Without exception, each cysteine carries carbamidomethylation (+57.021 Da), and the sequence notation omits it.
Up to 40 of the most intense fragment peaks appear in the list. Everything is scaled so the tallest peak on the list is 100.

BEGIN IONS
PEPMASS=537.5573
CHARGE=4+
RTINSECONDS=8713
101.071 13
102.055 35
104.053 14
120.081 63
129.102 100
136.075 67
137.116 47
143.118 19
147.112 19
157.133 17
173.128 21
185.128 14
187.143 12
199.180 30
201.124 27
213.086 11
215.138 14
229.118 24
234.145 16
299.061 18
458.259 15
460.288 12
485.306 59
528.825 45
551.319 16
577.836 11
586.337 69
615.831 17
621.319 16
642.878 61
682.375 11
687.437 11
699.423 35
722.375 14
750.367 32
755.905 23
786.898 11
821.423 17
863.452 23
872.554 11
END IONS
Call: TKEVYELLDSPGKVLLQSK
Est. probability: 0.99
Error: +5.4 ppm; Intensity explained: 63%; Source protein: Bifunctional phosphoribosylaminoimidazole carboxylase/phosphoribosylaminoimidazole succinocarboxamide synthetase (PAICS, P22234); Protein positions: 18-36; Order not shown by the fragments: T1-V4, G12-K13, V14-Q17
Peak labels: 147.112 (y1), 234.145 (y2), 687.437 (y6), 872.554 (y8), 485.306 (y9++), 528.825 (y10++), 586.337 (y11++), 642.878 (y12++), 699.423 (y13++), 458.259 (b4), 621.319 (b5), 750.367 (b6), 863.452 (b7), 129.102 (y1-H2O), 722.375 (b13-NH3++), 201.124 (int(EV-CO)), 229.118 (int(EV)), 101.071 (Q immonium), 102.055 (E immonium), 136.075 (Y immonium)

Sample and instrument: The analysed material came from Homo sapiens. Conditions of this sample: material: prostate tissue (FFPE radical prostatectomy); extract: whole cell protein extract, SAX fractionated; method: Super-SILAC spike-in reference, Q Exactive. Cleavage enzyme: trypsin. Fragment ions were generated by HCD.